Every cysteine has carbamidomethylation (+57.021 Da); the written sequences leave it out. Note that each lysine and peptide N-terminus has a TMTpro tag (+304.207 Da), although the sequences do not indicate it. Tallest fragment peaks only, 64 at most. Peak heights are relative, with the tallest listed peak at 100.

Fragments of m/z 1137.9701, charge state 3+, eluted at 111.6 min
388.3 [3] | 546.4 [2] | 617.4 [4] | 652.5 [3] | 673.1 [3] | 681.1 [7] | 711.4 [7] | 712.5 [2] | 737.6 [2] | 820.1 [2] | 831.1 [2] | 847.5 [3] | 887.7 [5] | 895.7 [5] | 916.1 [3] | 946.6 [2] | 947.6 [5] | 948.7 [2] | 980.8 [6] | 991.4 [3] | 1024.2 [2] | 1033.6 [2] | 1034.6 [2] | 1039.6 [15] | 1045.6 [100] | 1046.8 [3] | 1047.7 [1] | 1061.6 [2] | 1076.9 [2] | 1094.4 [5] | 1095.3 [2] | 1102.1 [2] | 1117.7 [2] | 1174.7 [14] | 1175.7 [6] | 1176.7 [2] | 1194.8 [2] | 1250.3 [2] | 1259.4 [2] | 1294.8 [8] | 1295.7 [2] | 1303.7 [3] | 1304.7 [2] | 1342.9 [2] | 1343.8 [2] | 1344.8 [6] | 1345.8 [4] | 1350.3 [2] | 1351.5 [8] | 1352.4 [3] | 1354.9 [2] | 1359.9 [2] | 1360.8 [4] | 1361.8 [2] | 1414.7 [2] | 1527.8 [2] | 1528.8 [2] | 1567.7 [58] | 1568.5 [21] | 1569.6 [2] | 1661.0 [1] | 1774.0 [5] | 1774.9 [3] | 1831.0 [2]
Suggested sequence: TITDVINIGIGGSDLGPLM[Oxidation]VTEALKPY
Certainty: 90%
Alternative assignments: none
Theoretical neutral mass: 3410.8868 Da | Precursor mass error: +0.5 ppm | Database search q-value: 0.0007 | Taxon: Homo sapiens | Termini: one end was not made by the enzyme | Residues the ladder does not order: T1-I6, G9-I10, G11-D14, P17-E22, P26-Y27
Annotation: {"711.4": "y3+", "712.5": "y3+ 13C", "820.1": "y12++", "887.7": "b15++", "895.7": "y5+", "916.1": "b16++", "947.6": "b6+", "948.7": "b6+ 13C", "1045.6": "b25+++", "1061.6": "b7+", "1174.7": "b8+", "1175.7": "b8+ 13C", "1259.4": "b22++", "1294.8": "b23++", "1344.8": "b10+", "1345.8": "b10+ 13C", "1351.5": "b24++", "1567.7": "b25++", "1661.0": "b14+", "1774.0": "b15+", "1774.9": "b15+ 13C", "1831.0": "b16+"}

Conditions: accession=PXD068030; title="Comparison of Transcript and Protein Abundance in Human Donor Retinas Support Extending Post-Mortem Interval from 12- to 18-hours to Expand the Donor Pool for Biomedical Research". The sample was obtained from Homo sapiens. Sample conditions: material: retina (macular punch inferior to fovea); mixed in multiplex: post-mortem interval 12 h and 18 h, 7 donors; fraction: high pH fraction 32% acetonitrile. The peptides result from digestion with trypsin. The measurements used Orbitrap Eclipse as the mass spectrometer and CID for fragmentation. The fragment scans are low resolution (about ±0.5 m/z).